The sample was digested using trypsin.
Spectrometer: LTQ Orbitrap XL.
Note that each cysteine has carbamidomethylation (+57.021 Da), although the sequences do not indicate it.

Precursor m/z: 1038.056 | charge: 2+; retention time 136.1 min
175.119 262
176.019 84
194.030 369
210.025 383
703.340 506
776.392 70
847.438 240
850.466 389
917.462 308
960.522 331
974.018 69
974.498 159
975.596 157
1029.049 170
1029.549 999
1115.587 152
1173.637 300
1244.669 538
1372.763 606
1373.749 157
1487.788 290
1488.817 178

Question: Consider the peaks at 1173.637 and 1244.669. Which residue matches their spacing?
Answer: Difference 71.032, in line with alanine (A) (residue mass 71.037).

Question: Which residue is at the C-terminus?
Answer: R (arginine).

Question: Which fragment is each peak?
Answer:
  175.119 y1
  776.392 y6
  847.438 y7
  960.522 y8
  1173.637 y10
  1244.669 y11
  1372.763 y12
  1487.788 y13
  917.462 y16(2+)
  974.018 y17(2+)
  703.340 b6
  1115.587 b10
  1029.049 precursor-H2O(2+)
  1029.549 precursor-NH3(2+)

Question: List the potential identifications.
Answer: KLCSVDKANVLASSQLWR, near certain, 99%

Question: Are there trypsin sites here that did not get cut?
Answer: 2; cleavage was missed after K1 and K7.

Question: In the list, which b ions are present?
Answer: b6 and b10.

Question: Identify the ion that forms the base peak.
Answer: Peak m/z 1029.549 -> precursor-NH3(2+): the whole peptide after loss of ammonia.